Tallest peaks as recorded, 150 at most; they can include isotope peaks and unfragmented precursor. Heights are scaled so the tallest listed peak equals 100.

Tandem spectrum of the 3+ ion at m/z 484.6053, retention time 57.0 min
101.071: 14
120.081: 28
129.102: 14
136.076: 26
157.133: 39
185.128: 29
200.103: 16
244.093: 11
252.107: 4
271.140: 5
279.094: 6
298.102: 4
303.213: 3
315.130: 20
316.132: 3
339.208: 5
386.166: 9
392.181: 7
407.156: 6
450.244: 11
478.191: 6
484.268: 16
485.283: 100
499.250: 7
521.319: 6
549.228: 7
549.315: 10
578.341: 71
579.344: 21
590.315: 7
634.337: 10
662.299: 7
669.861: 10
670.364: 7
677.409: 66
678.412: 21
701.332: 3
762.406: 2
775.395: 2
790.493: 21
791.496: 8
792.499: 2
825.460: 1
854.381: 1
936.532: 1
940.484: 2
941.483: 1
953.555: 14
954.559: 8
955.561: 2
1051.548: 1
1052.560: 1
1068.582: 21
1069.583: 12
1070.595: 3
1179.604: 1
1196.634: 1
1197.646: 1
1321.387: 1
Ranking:
* IAAQDYIVGAFRK | 99%
Modified residues: none
Backbone bonds with an ion: 10 of 12
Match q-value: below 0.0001
Protein: Twinkle mtDNA helicase (Twnk, Q8CIW5)
Protein's organism: Mus musculus
Peak identities: immonium Q at 101.07, immonium F at 120.08, y_1-H2O at 129.10, immonium Y at 136.08, a_2 at 157.13, b_2 at 185.13, int. AQ at 200.10, int. QD at 244.09, int. AAQ at 271.14, y_2 at 303.21, int. AQD at 315.13, int. AQD isotope at 316.13, y_6++ at 339.21, int. AAQD at 386.17, int. DYI at 392.18, int. QDY at 407.16, int. AQDY at 478.19, b_5 at 499.25, y_4 at 521.32, y_5 at 578.34, y_5 isotope at 579.34, y_10-NH3++ at 590.32, y_11++ at 634.34, y_12++ at 669.86, y_12++ isotope at 670.36, y_6 at 677.41, y_6 isotope at 678.41, b_7 at 775.40, y_7 at 790.49, y_7 isotope at 791.50, y_7 2nd isotope at 792.50, y_8-NH3 at 936.53, y_8 at 953.56, y_8 isotope at 954.56, y_8 2nd isotope at 955.56, y_9-NH3 at 1051.55, y_9-NH3 isotope at 1052.56, y_9 at 1068.58, y_9 isotope at 1069.58, y_9 2nd isotope at 1070.60, y_10-NH3 at 1179.60, y_10 at 1196.63, y_10 isotope at 1197.65

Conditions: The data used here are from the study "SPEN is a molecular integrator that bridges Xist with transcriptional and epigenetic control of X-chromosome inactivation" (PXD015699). The biological source of the sample is Mus musculus. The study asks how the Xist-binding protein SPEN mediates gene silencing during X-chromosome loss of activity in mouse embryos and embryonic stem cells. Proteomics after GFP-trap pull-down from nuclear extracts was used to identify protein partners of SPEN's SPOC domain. Sample details: material: nuclear extract; extract: GFP-trap immunoprecipitate. enzyme=trypsin. MS instrument: Q Exactive HF-X | fragmentation: HCD.